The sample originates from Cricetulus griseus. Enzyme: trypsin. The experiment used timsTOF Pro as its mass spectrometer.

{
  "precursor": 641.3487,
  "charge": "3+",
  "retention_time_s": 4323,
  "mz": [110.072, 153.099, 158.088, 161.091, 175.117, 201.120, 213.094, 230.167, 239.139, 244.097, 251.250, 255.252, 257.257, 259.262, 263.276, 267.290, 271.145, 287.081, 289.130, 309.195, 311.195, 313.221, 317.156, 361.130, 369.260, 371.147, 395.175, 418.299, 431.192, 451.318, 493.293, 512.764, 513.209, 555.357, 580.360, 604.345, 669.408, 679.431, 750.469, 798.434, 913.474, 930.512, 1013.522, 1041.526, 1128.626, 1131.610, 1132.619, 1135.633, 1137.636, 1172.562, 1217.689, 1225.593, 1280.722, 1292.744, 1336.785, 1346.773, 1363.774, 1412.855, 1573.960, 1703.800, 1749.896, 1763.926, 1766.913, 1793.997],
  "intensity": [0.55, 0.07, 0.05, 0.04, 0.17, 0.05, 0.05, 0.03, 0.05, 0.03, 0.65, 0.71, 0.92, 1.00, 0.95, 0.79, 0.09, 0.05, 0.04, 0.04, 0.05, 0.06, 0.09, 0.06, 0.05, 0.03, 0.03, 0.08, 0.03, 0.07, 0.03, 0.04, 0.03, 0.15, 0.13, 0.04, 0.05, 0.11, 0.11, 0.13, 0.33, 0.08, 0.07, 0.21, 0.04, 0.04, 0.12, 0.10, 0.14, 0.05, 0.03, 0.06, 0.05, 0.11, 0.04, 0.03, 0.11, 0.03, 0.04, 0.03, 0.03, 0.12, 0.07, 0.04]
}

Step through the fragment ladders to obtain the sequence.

Precursor m/z 641.3487, charge 3+, neutral mass 1921.024 Da.

y ions read from the C-terminal end; the starting point is water plus a proton (19.018):
y1 451.318: +432.300 = K(+304.21)
y2 580.360: +129.042 = E
y3 679.431: +99.071 = V
y4 750.469: +71.038 = A
From the last y ion to the intact peptide (MH+): 1171.56 = a stretch that the mass alone does not identify

b series, N-terminal end first, starting from the mass of a proton (1.007):
b1 418.299: +417.292 = L/I with the terminal +304.21
b2 555.357: +137.058 = H
b3 669.408: +114.051 = N
b4 798.434: +129.026 = E
b5 913.474: +115.040 = D
b6 1041.526: +128.052 = Q
b7 1172.562: +131.036 = M

Matched peptide: [+304.2071]-LHNEDQMAVEK[+304.2071]. Calculated mass: 1921.022 Da. The steps do not tell L from I, so the letters chosen there are not shown by the ladders.

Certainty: 0.99
Peak labels: [(451.318, "y1"), (580.360, "y2"), (679.431, "y3"), (750.469, "y4"), (418.299, "b1"), (555.357, "b2"), (669.408, "b3"), (798.434, "b4"), (913.474, "b5"), (1041.526, "b6"), (1172.562, "b7"), (512.764, "b6-NH3^2+"), (1225.593, "b8-H2O"), (431.192, "int(MAVE)"), (110.072, "imm. H")]